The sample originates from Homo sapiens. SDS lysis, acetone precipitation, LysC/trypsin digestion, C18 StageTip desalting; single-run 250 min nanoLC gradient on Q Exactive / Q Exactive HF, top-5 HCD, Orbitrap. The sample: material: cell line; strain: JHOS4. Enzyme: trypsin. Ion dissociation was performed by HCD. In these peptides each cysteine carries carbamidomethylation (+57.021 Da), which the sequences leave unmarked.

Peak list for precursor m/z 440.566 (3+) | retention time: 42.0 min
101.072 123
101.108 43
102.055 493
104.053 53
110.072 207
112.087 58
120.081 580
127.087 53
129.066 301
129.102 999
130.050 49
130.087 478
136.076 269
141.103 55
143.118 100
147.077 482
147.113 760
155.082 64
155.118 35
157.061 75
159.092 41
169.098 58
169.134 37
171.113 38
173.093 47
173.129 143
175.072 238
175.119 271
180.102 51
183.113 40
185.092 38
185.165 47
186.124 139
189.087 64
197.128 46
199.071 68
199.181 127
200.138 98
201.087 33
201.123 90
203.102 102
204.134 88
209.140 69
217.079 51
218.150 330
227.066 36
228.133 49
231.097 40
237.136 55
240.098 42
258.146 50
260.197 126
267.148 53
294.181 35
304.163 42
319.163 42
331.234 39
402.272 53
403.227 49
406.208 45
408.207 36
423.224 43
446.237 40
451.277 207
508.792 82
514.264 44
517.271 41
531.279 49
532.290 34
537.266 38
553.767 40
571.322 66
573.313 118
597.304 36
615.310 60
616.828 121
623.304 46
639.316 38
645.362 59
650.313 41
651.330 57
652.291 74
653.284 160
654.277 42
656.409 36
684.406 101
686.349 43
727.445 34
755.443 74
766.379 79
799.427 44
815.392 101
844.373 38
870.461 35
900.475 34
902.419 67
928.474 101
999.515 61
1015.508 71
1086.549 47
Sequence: SSEDIRTEALAK
Assignment confidence: almost certain, 99%
Molecular formula: C54H94N16O22
Calculated monoisotopic mass: 1318.6729 Da
Matched intensity: 44%
Backbone bonds with an ion: 8 of 11
Precursor neutral mass: 1318.676 Da
Fragment assignments:
| m/z | ion |
|---|---|
| 129.102 | y1-H2O+ |
| 147.113 | y1+ |
| 102.055 | Imm-E |
| 147.077 | a2+ |
| 130.087 | y1-NH3+ |
| 218.150 | y2+ |
| 175.072 | b2+ |
| 451.277 | y8++ |
| 616.828 | y11++ |
| 573.313 | y10++ |
| 200.138 | y2-H2O+ |
| 201.123 | y2-NH3+ |
| 508.792 | y9++ |
| 157.061 | b2-H2O+ |
| 112.087 | Imm-R-NH3 |
| 402.272 | y4+ |
| 514.264 | internal-EDIR |
| 101.108 | Imm-K |
| 331.234 | y3+ |